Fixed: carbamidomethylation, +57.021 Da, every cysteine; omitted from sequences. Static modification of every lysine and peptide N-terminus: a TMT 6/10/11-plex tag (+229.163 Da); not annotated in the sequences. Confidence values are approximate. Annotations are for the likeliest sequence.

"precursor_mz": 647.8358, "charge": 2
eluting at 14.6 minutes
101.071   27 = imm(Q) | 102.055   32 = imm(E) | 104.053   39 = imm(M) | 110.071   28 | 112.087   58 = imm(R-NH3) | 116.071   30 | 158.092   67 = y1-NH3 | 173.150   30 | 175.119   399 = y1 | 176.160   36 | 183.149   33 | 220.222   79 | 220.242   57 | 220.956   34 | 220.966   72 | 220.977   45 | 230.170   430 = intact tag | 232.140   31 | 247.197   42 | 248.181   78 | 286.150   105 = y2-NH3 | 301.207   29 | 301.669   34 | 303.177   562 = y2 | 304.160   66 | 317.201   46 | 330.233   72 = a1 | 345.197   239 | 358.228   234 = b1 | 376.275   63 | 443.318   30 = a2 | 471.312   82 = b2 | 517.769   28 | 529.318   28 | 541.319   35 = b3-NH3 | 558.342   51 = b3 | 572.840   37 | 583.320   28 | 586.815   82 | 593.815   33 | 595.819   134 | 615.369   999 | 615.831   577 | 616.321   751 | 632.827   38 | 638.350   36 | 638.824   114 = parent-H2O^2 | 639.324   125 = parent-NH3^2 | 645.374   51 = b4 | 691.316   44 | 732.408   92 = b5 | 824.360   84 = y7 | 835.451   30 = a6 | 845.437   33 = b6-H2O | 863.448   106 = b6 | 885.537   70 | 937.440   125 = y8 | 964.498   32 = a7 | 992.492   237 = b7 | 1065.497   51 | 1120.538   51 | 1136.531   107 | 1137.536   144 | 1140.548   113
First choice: QLSSSMEQR
Chance of being right: 99%
PTMs: only the fixed ones; Elemental formula: C49[13C]4H92N15[15N]O19S; Matched intensity: 42%; Cleavages seen: 8 of 8; Protein match: ABC transporter ATP-binding protein (DQK91_10370, A0A6P1ZGT4); Residues: 141-149; Measured neutral mass: 1293.657 Da; Residues whose order the peaks leave open: none

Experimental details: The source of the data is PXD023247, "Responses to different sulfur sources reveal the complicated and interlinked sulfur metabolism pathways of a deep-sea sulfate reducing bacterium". Source organism: Oceanidesulfovibrio marinus. Conditions of this sample: run type: fraction series; strain: CS1; material: cells. The proteins had been digested by trypsin. The instrument in this experiment was Q Exactive Plus; ions were fragmented by HCD.